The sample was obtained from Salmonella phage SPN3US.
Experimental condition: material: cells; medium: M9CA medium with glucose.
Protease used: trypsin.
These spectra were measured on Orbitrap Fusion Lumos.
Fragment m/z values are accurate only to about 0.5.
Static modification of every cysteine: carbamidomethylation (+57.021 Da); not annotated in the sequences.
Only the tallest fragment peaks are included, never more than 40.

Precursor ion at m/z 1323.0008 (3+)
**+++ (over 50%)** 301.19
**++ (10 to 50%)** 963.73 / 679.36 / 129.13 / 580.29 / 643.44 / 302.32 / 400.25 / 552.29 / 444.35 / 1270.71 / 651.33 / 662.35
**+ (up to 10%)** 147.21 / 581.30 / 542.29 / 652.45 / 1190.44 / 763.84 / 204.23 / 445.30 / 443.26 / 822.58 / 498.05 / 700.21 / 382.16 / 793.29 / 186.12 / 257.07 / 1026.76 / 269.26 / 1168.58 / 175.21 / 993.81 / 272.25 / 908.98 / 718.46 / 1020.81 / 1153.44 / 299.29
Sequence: AGQWHVNDAENYLQNADDPAHIALRPSAISLAQVPGK - good, 90%
Elemental formula: C174H268N52O55
Calculated monoisotopic mass: 3965.9773 Da
Mass error: +0.8 ppm
Backbone bonds with an ion: 11 of 36
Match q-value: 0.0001
Measured neutral mass: 3965.981 Da
Interpreted peaks: [(129.13, "b2+"), (147.21, "y1+"), (186.12, "y2-H2O+"), (204.23, "y2+"), (257.07, "b3+"), (301.19, "y3+"), (400.25, "y4+"), (443.26, "b4+"), (552.29, "a5+"), (580.29, "b5+"), (581.30, "b5+ 13C"), (651.33, "a6+"), (662.35, "b6-NH3+ or y13++"), (679.36, "b6+"), (793.29, "b7+"), (963.73, "y19++")]